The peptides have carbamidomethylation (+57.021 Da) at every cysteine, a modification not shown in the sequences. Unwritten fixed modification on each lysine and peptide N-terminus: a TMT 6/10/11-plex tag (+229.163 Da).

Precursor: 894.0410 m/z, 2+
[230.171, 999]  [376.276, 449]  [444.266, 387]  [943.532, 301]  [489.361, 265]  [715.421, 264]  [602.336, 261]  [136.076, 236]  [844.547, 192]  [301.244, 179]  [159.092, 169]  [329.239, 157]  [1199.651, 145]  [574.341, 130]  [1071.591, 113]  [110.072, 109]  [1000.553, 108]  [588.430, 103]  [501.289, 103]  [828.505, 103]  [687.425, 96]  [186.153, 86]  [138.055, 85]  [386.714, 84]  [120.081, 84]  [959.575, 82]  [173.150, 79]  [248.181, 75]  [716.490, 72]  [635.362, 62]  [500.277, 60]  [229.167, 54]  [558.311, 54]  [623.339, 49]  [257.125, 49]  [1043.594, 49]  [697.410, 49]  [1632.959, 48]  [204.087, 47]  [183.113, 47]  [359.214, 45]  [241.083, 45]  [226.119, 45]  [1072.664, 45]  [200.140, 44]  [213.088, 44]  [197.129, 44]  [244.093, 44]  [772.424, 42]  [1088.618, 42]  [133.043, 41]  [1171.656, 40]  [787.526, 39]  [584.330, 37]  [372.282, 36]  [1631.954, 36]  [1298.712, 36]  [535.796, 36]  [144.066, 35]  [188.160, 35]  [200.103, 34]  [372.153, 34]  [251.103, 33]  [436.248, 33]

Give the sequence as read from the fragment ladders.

The precursor ion (m/z 894.0410, charge 2+) has a neutral mass of 1786.067 Da.

y series read C-terminus first; origin at water plus a proton (19.018):
y1 376.276: +357.258 = K(+229.16)
y2 489.361: +113.085 = L/I
y3 588.430: +99.069 = V
y4 716.490: +128.060 = Q
y5 787.526: +71.036 = A
y6 844.547: +57.021 = G
y7 959.575: +115.028 = D
y8 1072.664: +113.089 = L/I
Last y ion to MH+: 714.41 = unidentified residues

b-ion ladder, read starting at the N-terminus, from a single proton (1.007):
b1 329.239: +328.232 = V with the terminal +229.16
b2 444.266: +115.027 = tentatively D
b3 501.289: +57.023 = G
b4 602.336: +101.047 = T
b5 715.421: +113.085 = L/I
b6 828.505: +113.084 = L/I
b7 943.532: +115.027 = D
b8 1000.553: +57.021 = G
b9 1071.591: +71.038 = A
b10 1199.651: +128.060 = Q
b11 1298.712: +99.061 = V
(MH+ - H2O) less the final b ion: 470.35 = a gap that fits K(+229.16) + L/I (order open)

Together the steps give V[gap 115.027]GTLLDGAQVLK, with each open stretch written as its mass. Each L may be isoleucine.

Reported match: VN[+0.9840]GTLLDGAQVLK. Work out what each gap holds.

N[+0.9840] weighs 115.027, for the gap of 115.027.
Calculated mass 1786.061 Da; observed 1786.067 Da.

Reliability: 0.99
Fragment annotation: 200.103 internal AQ, 230.171 whole tag, 244.093 internal DGA, 257.125 internal GAQ, 301.244 a1, 329.239 b1, 372.153 internal DGAQ, 376.276 y1, 444.266 b2, 489.361 y2, 501.289 b3, 574.341 a4, 584.330 b4-H2O, 588.430 y3, 602.336 b4, 687.425 a5, 697.410 b5-H2O, 715.421 b5, 716.490 y4, 787.526 y5, 828.505 b6, 844.547 y6, 943.532 b7, 959.575 y7, 1000.553 b8, 1043.594 a9, 1071.591 b9, 1072.664 y8, 1171.656 a10, 1199.651 b10, 1298.712 b11